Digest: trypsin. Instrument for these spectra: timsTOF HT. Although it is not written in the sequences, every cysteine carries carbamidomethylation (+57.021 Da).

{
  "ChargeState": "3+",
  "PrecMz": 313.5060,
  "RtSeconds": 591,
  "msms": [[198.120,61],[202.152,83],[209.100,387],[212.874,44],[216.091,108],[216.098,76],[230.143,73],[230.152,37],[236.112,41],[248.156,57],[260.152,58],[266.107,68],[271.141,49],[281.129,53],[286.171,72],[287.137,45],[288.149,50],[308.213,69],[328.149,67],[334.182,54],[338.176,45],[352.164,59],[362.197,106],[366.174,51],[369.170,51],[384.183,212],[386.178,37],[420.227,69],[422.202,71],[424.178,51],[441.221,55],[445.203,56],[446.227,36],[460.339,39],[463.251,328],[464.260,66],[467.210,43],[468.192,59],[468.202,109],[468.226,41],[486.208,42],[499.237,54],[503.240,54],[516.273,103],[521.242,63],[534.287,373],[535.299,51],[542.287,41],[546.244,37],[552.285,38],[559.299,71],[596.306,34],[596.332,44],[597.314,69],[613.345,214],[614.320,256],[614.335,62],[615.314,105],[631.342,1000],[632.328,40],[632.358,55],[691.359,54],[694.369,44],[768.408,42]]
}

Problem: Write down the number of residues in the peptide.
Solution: The peptide is 9 residues long.

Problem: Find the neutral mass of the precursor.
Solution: It is 937.496 Da, since (m/z − 1.00728) × 3 gives that value.

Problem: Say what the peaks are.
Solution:
- 248.156: y2 +TK
- 362.197: y3 +N
- 463.251: y4 +T
- 534.287: y5 +A
- 631.342: y6 +P
- 768.408: y7 +H
- 420.227: y8(2+) +A
- 691.359: b7
- 230.152: y2-H2O
- 446.227: y4-NH3
- 516.273: y5-H2O
- 614.320: y6-NH3
- 559.299: b6-H2O
- 216.098: int TN
- 287.137: int ATN

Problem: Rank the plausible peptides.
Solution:
#1 VAHPATNTK [secure, 99%]

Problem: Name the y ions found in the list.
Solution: y2, y3, y4, y5, y6, y7 and y8.